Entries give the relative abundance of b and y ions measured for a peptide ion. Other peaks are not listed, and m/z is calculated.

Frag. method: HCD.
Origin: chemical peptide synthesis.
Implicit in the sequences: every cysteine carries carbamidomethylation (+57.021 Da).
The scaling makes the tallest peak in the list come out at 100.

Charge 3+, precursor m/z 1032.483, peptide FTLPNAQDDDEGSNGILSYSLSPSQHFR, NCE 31
175.119	15	y(1)
249.123	15	b(2)
322.187	4	y(2)
386.198	10	y(6)^2
429.714	11	y(7)^2
459.246	12	y(3)
529.773	5	y(9)^2
587.305	3	y(4)
611.304	5	y(10)^2
654.820	4	y(11)^2
674.337	5	y(5)
711.362	4	y(12)^2
771.390	100	y(6)
772.399	24	b(7)
858.422	75	y(7)
971.506	35	y(8)
1047.498	4	y(19)^2
1058.538	68	y(9)
1221.601	30	y(10)
1226.554	4	y(22)^2
1308.633	55	y(11)
1367.621	25	y(25)^2
1421.717	54	y(12)
1591.823	4	y(14)

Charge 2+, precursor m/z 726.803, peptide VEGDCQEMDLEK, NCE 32
147.113	37	y(1)
229.118	66	b(2)
276.155	16	y(2)
286.140	12	b(3)
389.239	19	y(3)
401.167	8	b(4)
504.266	34	y(4)
526.723	11	y(8)^2
635.307	34	y(5)
764.349	45	y(6)
892.408	17	y(7)
1052.439	32	y(8)
1167.466	15	y(9)
1224.487	100	y(10)
1353.530	10	y(11)

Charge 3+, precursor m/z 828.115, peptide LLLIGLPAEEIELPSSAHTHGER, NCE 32
175.119	4	y(1)
227.175	86	b(2)
340.259	34	b(3)
361.183	8	y(3)
453.344	2	b(4)
498.242	9	y(4)
510.365	21	b(5)
539.755	10	y(10)^2
596.297	5	y(11)^2
599.290	8	y(5)
623.449	3	b(6)
660.818	2	y(12)^2
717.360	4	y(13)^2
736.349	8	y(6)
781.882	4	y(14)^2
807.386	4	y(7)
846.403	4	y(15)^2
881.921	4	y(16)^2
894.418	4	y(8)
930.448	49	y(17)^2
981.450	5	y(9)
986.990	4	y(18)^2
1015.500	15	y(19)^2
1072.043	7	y(20)^2
1078.502	100	y(10)
1128.585	3	y(21)^2
1191.587	21	y(11)
1320.629	22	y(12)
1433.713	8	y(13)
1562.756	4	y(14)
1691.798	2	y(15)
1859.888	2	y(17)

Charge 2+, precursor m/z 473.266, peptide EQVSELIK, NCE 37
147.113	73	y(1)
258.108	21	b(2)
260.197	73	y(2)
357.177	1	b(3)
373.281	40	y(3)
502.324	18	y(4)
589.356	100	y(5)
688.424	46	y(6)

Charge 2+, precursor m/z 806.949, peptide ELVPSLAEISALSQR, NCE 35
175.119	8	y(1)
243.134	66	b(2)
303.178	2	y(2)
342.202	5	b(3)
390.210	12	y(3)
452.248	2	y(8)^2
503.294	9	y(4)
574.331	13	y(5)
636.351	24	y(12)^2
661.363	47	y(6)
685.886	3	y(13)^2
774.447	35	y(7)
903.489	37	y(8)
974.527	49	y(9)
1087.611	18	y(10)
1174.643	21	y(11)
1271.695	100	y(12)
1370.764	3	y(13)

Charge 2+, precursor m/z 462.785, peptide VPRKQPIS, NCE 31
106.050	2	y(1)
197.128	5	b(2)
219.134	5	y(2)
305.195	12	b(5)^2
316.187	30	y(3)
353.230	5	b(3)
353.722	91	b(6)^2
410.264	84	b(7)^2
413.251	30	y(7)^2
481.325	21	b(4)
609.383	100	b(5)
728.441	9	y(6)
825.494	23	y(7)

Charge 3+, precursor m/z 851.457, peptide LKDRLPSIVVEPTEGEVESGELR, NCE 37
175.119	40	y(1)
242.186	6	b(2)
288.203	31	y(2)
405.745	10	b(7)^2
462.287	27	b(8)^2
474.267	8	y(4)
511.821	32	b(9)^2
513.314	7	b(4)
561.299	33	y(5)
626.398	12	b(5)
651.812	8	y(12)^2
690.342	36	y(6)
789.410	29	y(7)
810.483	9	b(7)
918.453	18	y(8)
923.567	28	b(8)
975.474	76	y(9)
1022.636	43	b(9)
1104.517	29	y(10)
1121.704	13	b(10)
1205.564	28	y(11)
1250.747	40	b(11)
1302.617	100	y(12)
1431.660	12	y(13)

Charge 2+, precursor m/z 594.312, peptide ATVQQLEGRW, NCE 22
173.092	24	b(2)
205.097	28	y(1)
272.160	5	b(3)
361.198	9	y(2)
400.219	30	b(4)
418.220	69	y(3)
458.735	52	y(7)^2
492.267	57	b(9)^2
508.270	80	y(8)^2
528.278	29	b(5)
547.262	79	y(4)
558.793	8	y(9)^2
641.362	25	b(6)
660.346	79	y(5)
770.404	22	b(7)
788.405	100	y(6)
827.426	3	b(8)
916.464	78	y(7)
983.527	38	b(9)
1015.532	32	y(8)

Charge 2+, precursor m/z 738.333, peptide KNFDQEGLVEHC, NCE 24
179.048	17	y(1)
243.145	12	b(2)
316.107	70	y(2)
390.214	10	b(3)
445.150	43	y(3)
505.241	50	b(4)
516.261	2	b(9)^2
544.218	25	y(4)
580.783	1	b(10)^2
617.264	3	y(10)^2
633.299	7	b(5)
649.312	100	b(11)^2
657.302	6	y(5)
674.285	14	y(11)^2
714.324	30	y(6)
762.342	18	b(6)
819.363	4	b(7)
843.367	16	y(7)
932.447	16	b(8)
971.425	26	y(8)
1031.516	28	b(9)
1086.452	15	y(9)
1160.558	43	b(10)
1233.521	22	y(10)
1297.617	8	b(11)
1347.563	33	y(11)

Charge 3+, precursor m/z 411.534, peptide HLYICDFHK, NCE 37
147.113	9	y(1)
216.124	3	y(3)^2
251.150	100	b(2)
284.172	31	y(2)
414.214	55	b(3)
431.240	19	y(3)
527.298	5	b(4)
546.267	7	y(4)
706.298	6	y(5)
819.382	1	y(6)

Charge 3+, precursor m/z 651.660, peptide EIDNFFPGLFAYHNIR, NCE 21
243.134	8	b(2)
358.161	1	b(3)
460.741	2	y(7)^2
472.204	1	b(4)
539.305	2	y(4)
545.793	4	y(9)^2
594.320	100	y(10)^2
619.272	3	b(5)
667.854	62	y(11)^2
702.368	2	y(5)
741.388	17	y(12)^2
773.405	2	y(6)
798.410	7	y(13)^2
855.923	27	y(14)^2
920.474	2	y(7)
1187.632	3	y(10)

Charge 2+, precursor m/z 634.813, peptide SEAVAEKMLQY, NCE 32
182.081	57	y(1)
217.082	100	b(2)
288.119	96	b(3)
310.140	8	y(2)
387.187	12	b(4)
423.224	4	y(3)
458.225	4	b(5)
554.264	2	y(4)
587.267	6	b(6)
682.359	15	y(5)
811.402	12	y(6)
846.403	22	b(8)
882.439	44	y(7)
959.487	12	b(9)
981.507	13	y(8)
1052.544	13	y(9)
1087.545	3	b(10)